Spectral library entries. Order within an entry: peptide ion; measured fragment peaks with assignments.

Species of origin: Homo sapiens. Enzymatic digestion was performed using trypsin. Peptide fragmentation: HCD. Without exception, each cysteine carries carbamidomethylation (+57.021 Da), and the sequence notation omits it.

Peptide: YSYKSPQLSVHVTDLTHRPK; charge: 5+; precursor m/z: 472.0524
104.0528 | 19
110.0712 | 18 immonium H
119.0490 | 11
120.0805 | 5
129.1019 | 43 y1-H2O
133.1269 | 2
136.0753 | 100 immonium Y
137.1033 | 2
137.1158 | 7
147.0431 | 4
155.1264 | 4
157.0963 | 5 int(SP-CO)
172.1147 | 10
178.0852 | 5
185.0909 | 2 int(SP)
185.1638 | 5
201.1226 | 7 int(LS)
216.0969 | 4
217.1360 | 24
223.1071 | 27 a2
237.1327 | 4 int(VH)
251.1019 | 6 b2
269.1654 | 4 y4^2
379.1955 | 2 int(SYK)
383.2193 | 6
401.8900 | 6 y10^3
432.7406 | 4
449.2612 | 12
459.7498 | 2
466.2188 | 3
470.3195 | 5
484.2674 | 4 y8^2
527.2867 | 4
533.8024 | 7 y9^2
537.3218 | 9 y4
538.6297 | 6
541.9501 | 4
544.5437 | 4
549.0465 | 7
549.2977 | 14
576.6558 | 9 y15^3
602.3286 | 7 y10^2
603.8538 | 17
605.6631 | 7 y16^3
616.3778 | 6
638.3678 | 5 y5
643.3643 | 2
648.3553 | 4 y17^3
651.8616 | 4 y11^2
695.3771 | 9 y12^2
713.3843 | 2
726.3230 | 4
743.3493 | 5
751.9225 | 7 y13^2
752.4216 | 8 y13^2 isotope
763.4045 | 5
800.4601 | 7
807.4387 | 5 y14-NH3^2
816.4453 | 4
820.9282 | 4
864.9742 | 2
897.5189 | 16
899.5030 | 2
967.5327 | 9 y8
Conf.: 99%